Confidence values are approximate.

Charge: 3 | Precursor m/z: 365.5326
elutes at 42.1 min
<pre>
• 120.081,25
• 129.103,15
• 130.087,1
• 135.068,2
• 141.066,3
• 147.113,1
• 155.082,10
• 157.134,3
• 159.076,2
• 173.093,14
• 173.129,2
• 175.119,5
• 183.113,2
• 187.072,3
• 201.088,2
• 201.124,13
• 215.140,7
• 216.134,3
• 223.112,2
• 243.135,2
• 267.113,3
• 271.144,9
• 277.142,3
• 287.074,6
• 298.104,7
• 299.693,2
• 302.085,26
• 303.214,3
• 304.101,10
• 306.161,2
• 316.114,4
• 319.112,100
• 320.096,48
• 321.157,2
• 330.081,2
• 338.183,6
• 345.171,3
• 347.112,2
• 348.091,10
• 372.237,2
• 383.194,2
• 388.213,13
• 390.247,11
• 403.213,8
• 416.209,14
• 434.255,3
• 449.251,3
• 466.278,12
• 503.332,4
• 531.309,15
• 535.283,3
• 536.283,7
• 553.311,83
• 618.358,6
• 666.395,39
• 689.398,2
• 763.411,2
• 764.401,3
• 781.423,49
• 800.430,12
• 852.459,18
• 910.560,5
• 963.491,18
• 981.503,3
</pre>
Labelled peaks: a2 (215.140); b2 (243.135); int. EAD-H2O (298.104); int. EAD (316.114); y2-NH3 (321.157); y2 (338.183); int. SKR (372.237); y3-NH3 (449.251); y3 (466.278); y4-NH3 (536.283); y4 (553.311); y5 (666.395); y6-H2O (763.411); y6-NH3 (764.401); y6 (781.423); y7 (852.459); y8-H2O (963.491); y8 (981.503)
Plausible peptides: {"IEADISKRY": "99%"}
PTMs: none
Molecular formula: C48H79N13O16
Monoisotopic mass: 1093.5768 Da
Intensity explained: 38%
Backbone bonds with an ion: 7 of 8
Protein: CDK5 regulatory subunit-associated protein 3 (CDK5RAP3, Q96JB5)
Taxon: Homo sapiens
Residues whose order the peaks leave open: R8-Y9

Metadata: The origin of the sample is Homo sapiens. Sample details: material: lung tumor tissue; clinical group: non-small cell lung carcinoma; extract: MHC class I immunoprecipitation (W6/32), eluted peptides. Was there a digestion step? No, the peptides were measured without protease treatment. Instrument = orbitrap.